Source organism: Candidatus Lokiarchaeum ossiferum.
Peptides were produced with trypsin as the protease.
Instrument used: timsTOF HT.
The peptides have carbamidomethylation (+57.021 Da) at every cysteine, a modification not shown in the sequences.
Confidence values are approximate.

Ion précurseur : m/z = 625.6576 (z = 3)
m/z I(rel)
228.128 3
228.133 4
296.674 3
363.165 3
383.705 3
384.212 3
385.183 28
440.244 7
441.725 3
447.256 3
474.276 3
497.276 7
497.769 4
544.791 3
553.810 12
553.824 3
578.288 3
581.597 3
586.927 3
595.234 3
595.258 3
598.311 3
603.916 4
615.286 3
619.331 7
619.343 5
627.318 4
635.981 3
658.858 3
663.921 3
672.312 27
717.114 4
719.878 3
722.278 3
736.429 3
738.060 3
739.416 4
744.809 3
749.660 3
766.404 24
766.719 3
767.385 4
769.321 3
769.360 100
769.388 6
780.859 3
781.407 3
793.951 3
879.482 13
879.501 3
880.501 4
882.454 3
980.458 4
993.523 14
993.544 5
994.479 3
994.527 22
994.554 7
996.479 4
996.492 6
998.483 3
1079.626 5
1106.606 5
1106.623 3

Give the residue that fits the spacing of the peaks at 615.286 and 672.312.
The gap equals 57.026 and corresponds to glycine (G), which has a residue mass of 57.021.

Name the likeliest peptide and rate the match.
{"ARPFFFINLPGYNYR": "very strong"}

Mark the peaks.
615.286 (y4+); 672.312 (y5+); 769.360 (y6+); 385.183 (y6++); 882.454 (y7+); 441.725 (y7++); 996.492 (y8+); 619.331 (b5+); 766.404 (b6+); 383.705 (b6++); 879.482 (b7+); 440.244 (b7++); 993.523 (b8+); 497.276 (b8++); 1106.606 (b9+); 553.810 (b9++); 769.388 (b13++); 767.385 (y12-NH3++); 228.133 (IN internal)

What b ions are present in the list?
b5, b6, b7, b8, b9 and b13.

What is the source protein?
Uncharacterized protein (NEF87_004042, A0ABY6HY19), residues 220 to 234.

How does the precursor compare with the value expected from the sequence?
Computed m/z 625.6615, giving -6.3 ppm error.

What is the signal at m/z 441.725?
What appears at m/z 441.725 is y7++, namely the last 7 residues (LPGYNYR), charge 2+.